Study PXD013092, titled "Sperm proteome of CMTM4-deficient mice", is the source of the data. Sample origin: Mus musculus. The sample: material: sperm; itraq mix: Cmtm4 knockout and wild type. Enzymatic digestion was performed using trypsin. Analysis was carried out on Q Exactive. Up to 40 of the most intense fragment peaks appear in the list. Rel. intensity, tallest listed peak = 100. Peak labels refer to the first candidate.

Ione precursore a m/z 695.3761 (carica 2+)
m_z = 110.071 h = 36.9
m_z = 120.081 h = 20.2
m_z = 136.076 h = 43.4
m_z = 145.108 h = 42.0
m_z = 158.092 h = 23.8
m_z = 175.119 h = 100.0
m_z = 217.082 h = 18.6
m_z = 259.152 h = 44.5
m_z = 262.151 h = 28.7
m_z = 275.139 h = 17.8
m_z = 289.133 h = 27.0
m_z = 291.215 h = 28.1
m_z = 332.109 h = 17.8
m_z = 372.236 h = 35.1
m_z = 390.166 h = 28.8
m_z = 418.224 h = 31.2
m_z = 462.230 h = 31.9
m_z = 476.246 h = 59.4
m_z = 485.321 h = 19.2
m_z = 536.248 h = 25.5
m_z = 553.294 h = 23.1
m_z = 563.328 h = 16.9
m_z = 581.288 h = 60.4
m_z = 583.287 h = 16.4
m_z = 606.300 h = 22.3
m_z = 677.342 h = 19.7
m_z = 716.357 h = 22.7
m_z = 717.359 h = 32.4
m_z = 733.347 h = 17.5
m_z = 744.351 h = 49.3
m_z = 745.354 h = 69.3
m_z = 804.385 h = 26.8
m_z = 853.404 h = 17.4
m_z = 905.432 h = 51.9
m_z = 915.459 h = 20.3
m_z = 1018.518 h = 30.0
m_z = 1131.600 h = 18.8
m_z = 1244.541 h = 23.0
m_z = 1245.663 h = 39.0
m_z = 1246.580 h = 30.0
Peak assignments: 175.119 [y1]; 476.246 [y4]; 733.347 [y7]; 804.385 [y8]; 905.432 [y9]; 1018.518 [y10]; 1131.600 [y11]; 259.152 [b1]; 372.236 [b2]; 485.321 [b3]; 158.092 [y1-NH3]; 145.108 [intact tag]
Shortlist:
#1 (itraq4)-NLLTAAADATER 99%
PTMs: an iTRAQ 4-plex tag on the N-terminus
Formula: C55[13C]3H100N17[15N]O21
Calculated monoisotopic mass: 1388.7381 Da
Precursor mass error: -0.4 ppm
Explained intensity: 36%
Backbone bonds with an ion: 7 of 11
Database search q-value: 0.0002
Protein: ATP-binding cassette sub-family D member 1 (Abcd1, P48410)
Taxon: Mus musculus
Order taken from the database: A6-D8, A9-E11